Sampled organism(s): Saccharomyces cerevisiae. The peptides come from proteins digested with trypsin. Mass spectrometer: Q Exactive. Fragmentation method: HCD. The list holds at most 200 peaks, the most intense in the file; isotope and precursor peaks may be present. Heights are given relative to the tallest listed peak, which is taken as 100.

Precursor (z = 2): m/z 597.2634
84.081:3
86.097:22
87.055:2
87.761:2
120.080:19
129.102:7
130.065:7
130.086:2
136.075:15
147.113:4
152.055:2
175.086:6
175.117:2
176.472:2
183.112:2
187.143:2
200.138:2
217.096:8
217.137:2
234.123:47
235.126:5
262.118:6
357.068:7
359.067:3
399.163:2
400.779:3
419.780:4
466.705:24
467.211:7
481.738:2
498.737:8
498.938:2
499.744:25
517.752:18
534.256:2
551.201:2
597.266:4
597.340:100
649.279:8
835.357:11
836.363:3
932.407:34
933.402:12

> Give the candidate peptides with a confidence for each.
NFPWDNTGDK (99%)

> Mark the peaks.
y1 = 147.11; y5 = 534.26; y6 = 649.28; y7 = 835.36; y8++ = 466.71; b2 = 262.12; y1-H2O = 129.10; y1-NH3 = 130.09; a1 = 87.06; a2 = 234.12; prec++ = 597.27; int(PWD) = 399.16; K-NH3 immonium = 84.08; F immonium = 120.08; a2 isotope = 235.13; y8++ isotope = 467.21; y7 isotope = 836.36

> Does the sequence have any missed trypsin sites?
None present.

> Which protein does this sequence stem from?
Probable alpha-1,6-mannosyltransferase MNN11 (MNN11, P46985), residues 328 to 337.